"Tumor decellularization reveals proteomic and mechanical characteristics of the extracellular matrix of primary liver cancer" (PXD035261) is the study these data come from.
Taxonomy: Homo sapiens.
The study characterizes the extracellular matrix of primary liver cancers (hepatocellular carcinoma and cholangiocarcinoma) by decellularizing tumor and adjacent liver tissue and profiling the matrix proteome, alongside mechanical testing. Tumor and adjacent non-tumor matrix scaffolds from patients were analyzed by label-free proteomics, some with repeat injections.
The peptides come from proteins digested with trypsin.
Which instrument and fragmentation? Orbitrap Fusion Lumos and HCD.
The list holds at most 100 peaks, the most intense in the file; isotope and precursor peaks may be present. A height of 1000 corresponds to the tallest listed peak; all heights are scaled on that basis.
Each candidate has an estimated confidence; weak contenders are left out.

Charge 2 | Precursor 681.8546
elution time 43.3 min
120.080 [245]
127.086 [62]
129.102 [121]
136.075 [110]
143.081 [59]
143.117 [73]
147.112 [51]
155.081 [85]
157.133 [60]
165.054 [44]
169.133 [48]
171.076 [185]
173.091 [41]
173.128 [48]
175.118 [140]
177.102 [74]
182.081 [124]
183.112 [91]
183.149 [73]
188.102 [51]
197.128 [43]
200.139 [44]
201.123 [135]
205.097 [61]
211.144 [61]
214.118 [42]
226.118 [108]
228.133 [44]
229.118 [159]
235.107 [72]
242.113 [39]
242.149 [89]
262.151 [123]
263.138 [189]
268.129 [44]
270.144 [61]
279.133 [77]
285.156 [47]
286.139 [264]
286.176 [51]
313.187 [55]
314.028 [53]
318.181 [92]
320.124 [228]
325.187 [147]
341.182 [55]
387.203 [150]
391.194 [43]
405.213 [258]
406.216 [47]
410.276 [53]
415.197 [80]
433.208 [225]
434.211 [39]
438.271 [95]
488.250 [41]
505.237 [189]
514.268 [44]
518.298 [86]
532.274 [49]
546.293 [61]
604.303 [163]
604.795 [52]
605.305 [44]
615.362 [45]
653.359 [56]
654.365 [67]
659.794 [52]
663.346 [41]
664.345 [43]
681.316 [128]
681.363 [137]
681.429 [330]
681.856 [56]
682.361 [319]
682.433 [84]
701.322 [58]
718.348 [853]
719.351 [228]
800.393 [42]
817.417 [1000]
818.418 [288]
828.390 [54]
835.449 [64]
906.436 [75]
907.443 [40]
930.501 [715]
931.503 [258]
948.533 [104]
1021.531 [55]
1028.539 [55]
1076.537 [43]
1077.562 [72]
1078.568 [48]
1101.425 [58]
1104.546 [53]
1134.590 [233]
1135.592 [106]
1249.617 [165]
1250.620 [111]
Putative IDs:
1. LDGFLVNVNESR: 99%
Elemental formula: C59H95N17O20
Mass error: +0.5 ppm
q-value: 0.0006
Taxon: Homo sapiens
Neutral mass: 1361.695 Da
Order not shown by the fragments: none
Peak annotations: Imm-F at 120.08; y1 at 175.12; internal GF-28 at 177.10; a2 at 201.12; internal GF at 205.10; internal VN at 214.12; b2 at 229.12; y2 at 262.15; b3-18 at 268.13; b3 at 286.14; internal VNV at 313.19; internal GFL at 318.18; internal DGF at 320.12; y3 at 391.19; a4 at 405.21; a4+i at 406.22; b4-18 at 415.20; b4 at 433.21; b4+i at 434.21; y4 at 505.24; a5 at 518.30; b5 at 546.29; y5 at 604.30; y5+i at 605.31; precursor(2+) at 681.86; y6-17 at 701.32; y6 at 718.35; y6+i at 719.35; y7-17 at 800.39; y7 at 817.42; y7+i at 818.42; y8 at 930.50; y8+i at 931.50; y9 at 1077.56; y9+i at 1078.57; y10 at 1134.59; y10+i at 1135.59; y11 at 1249.62; y11+i at 1250.62